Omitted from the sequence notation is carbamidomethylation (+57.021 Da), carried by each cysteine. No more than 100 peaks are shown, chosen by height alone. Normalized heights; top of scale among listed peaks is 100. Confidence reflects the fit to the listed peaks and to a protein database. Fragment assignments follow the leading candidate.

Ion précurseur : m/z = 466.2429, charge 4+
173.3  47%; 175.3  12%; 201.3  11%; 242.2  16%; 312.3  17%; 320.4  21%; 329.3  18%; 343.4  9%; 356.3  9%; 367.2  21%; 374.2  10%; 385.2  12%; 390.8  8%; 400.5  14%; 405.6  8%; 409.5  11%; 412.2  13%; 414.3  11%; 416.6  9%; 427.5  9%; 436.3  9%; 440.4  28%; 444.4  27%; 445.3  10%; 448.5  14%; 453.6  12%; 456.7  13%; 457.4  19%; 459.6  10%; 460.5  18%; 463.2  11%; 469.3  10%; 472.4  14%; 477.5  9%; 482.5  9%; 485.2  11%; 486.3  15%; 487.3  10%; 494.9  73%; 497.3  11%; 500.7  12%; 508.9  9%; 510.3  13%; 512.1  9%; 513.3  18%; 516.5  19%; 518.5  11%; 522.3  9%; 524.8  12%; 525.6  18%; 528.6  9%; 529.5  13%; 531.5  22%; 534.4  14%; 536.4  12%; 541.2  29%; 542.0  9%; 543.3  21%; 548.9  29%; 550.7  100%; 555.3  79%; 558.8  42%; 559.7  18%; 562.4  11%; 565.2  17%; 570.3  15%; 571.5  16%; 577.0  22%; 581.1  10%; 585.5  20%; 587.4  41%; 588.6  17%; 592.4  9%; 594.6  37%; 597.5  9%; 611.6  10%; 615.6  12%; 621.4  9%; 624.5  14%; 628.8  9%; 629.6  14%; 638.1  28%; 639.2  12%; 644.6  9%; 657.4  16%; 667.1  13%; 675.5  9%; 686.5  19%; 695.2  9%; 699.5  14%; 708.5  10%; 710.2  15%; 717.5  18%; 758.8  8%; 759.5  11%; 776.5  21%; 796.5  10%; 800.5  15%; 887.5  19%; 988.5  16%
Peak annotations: y1 (175.3) | b2 (242.2) | y2 (312.3) | b3 (329.3) | y3 (440.4) | b5-H2O (469.3) | y8(2+) (494.9) | y9(2+) (558.8) | b6-H2O or y4-NH3 (570.3) | y4 (587.4) | y4 iso1 (588.6) | y10(2+) (594.6) | y11(2+) (638.1) | b7-H2O (657.4) | b7 (675.5) | y5 (686.5) | y6 (800.5) | y7 (887.5)
Best candidate: LQSTGTSAQTSNVFKHR (firm)
Precursor mass error: -0.9 ppm | Share of listed intensity explained: 25% | Protein: Centrosomal protein of 170 kDa isoform X1 (CEP170, A0A6J0TAS5) | Precursor neutral mass: 1860.942 Da | Order taken from the database: L1-Q2, T4-T6

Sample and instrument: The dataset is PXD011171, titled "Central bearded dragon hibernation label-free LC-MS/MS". Sample origin: Pogona vitticeps. The study profiles transcriptome and proteome changes across the hibernation season in a reptile, the central bearded dragon. Brain, heart and skeletal muscle were taken from three male animals per time point; proteomics compared late hibernation with 2 months post-arousal using label-free quantification. Digestion of the proteins employed trypsin. The mass spectrometer was Orbitrap Fusion Lumos. The fragment scans are low resolution (about ±0.5 m/z).